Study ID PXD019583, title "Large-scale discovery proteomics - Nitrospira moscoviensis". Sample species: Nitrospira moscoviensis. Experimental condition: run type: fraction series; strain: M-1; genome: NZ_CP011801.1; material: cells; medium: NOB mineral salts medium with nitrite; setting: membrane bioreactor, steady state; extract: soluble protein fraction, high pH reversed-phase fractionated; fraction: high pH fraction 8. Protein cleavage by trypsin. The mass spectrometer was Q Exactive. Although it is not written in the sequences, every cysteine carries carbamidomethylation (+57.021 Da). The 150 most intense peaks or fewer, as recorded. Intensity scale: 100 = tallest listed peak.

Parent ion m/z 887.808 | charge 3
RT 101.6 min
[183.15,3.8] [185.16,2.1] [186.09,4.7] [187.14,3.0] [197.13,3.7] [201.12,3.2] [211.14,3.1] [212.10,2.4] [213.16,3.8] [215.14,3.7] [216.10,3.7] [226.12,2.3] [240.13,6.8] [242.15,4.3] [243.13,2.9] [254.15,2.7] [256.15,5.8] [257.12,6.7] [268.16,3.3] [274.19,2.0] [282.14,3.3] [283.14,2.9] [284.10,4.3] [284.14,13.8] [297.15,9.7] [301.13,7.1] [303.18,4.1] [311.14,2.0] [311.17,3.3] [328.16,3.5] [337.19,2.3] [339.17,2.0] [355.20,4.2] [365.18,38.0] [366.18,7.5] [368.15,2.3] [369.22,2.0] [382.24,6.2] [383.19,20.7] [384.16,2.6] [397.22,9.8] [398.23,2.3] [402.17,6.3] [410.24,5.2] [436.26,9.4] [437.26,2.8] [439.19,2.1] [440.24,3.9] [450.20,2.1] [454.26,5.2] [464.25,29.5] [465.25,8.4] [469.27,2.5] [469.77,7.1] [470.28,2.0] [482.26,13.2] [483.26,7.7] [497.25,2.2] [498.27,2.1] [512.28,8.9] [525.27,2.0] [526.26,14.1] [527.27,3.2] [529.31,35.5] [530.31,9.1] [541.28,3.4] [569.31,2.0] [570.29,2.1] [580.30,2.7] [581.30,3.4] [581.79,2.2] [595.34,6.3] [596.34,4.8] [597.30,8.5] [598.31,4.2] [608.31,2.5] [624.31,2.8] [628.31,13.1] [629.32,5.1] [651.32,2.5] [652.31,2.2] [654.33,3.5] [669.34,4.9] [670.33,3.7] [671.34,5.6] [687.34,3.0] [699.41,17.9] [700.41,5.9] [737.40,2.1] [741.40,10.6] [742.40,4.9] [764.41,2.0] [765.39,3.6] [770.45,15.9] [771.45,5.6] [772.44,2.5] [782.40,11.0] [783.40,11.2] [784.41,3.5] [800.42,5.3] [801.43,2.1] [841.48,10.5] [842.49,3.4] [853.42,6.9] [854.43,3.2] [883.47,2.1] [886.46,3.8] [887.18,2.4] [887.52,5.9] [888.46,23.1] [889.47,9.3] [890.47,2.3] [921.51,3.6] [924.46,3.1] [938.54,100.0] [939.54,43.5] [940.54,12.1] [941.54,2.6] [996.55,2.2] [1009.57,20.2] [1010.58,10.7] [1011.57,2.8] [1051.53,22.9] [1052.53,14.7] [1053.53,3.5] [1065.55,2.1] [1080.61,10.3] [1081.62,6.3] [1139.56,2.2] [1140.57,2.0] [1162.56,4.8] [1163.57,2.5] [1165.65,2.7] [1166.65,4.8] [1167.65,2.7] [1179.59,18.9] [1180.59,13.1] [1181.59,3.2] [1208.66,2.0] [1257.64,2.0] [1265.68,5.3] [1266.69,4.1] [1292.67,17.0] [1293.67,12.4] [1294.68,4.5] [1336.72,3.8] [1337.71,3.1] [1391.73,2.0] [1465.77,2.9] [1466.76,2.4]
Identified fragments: internal-AAP 240.13; internal-AGI 242.15; internal-AGQ 257.12; internal-GIP 268.16; y2 274.19; b2-NH3 284.10; internal-PAAG 297.15; b2 301.13; internal-AAPA 311.17; internal-AGQA 328.16; internal-PASV 355.20; b3-H2O 384.16; internal-LPW 397.22; internal-LPW 13C 398.23; b3 402.17; internal-PAAGI 410.24; y10++ 469.77; y10++ 13C 470.28; b4-H2O 497.25; y5-NH3 512.28; internal-PWLE 526.26; internal-PWLE 13C 527.27; y5 529.31; y5 13C 530.31; internal-PWLEA 597.30; internal-PWLEA 13C 598.31; b6-H2O 669.34; b6 687.34; y7 699.41; y7 13C 700.41; y8 770.45; y8 13C 771.45; b7-NH3 783.40; b7-NH3 13C 784.41; b7 800.42; b7 13C 801.43; y9 841.48; y9 13C 842.49; y10-NH3 921.51; y10 938.54; y10 13C 939.54; y10 13C2 940.54; y10 13C3 941.54; y11 1009.57; y11 13C 1010.58; b9-H2O 1065.55; y12 1080.61; y12 13C 1081.62; y13 1208.66; y14 1265.68; y14 13C 1266.69; y15 1336.72; y15 13C 1337.71; y16 1465.77; y16 13C 1466.76
Top hit: WNTLTALPWLEAGQAAPAAGIPASVR
Conf.: very high, 99%
Mods: none
Molecular formula: C122H189N33O34
Monoisotopic mass: 2660.4075 Da
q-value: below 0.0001
Protein match: Uncharacterized protein (NITMOv2_0971, A0A0K2G8Y3)
Residues: 426-451
Measured neutral mass: 2660.402 Da